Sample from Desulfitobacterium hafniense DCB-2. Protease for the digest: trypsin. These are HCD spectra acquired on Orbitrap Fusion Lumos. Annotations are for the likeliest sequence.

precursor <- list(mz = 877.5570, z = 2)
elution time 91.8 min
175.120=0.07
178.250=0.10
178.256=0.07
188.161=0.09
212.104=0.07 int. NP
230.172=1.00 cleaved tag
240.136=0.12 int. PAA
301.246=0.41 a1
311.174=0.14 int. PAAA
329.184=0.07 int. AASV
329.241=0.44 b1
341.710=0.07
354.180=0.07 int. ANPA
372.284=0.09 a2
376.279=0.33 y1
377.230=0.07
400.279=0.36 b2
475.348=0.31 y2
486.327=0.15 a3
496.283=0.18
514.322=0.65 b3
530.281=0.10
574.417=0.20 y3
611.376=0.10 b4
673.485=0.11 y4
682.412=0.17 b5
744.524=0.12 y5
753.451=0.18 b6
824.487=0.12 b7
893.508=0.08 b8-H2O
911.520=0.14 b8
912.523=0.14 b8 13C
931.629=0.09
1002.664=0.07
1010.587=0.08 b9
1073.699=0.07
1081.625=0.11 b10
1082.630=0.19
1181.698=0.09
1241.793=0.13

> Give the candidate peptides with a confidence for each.
(+229.16)-VANPAAASVAVVVK(+229.16)
Probability: 0.99
Other contenders: none in contention

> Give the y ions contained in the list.
y1, y2, y3, y4 and y5.

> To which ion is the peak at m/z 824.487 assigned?
For m/z 824.487, the assignment is b7: the first 7 residues (VANPAAA), charge 1+.

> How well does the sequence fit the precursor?
Calculation gives m/z 877.5507, hence an error of +7.2 ppm.

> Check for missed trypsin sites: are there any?
Zero missed sites.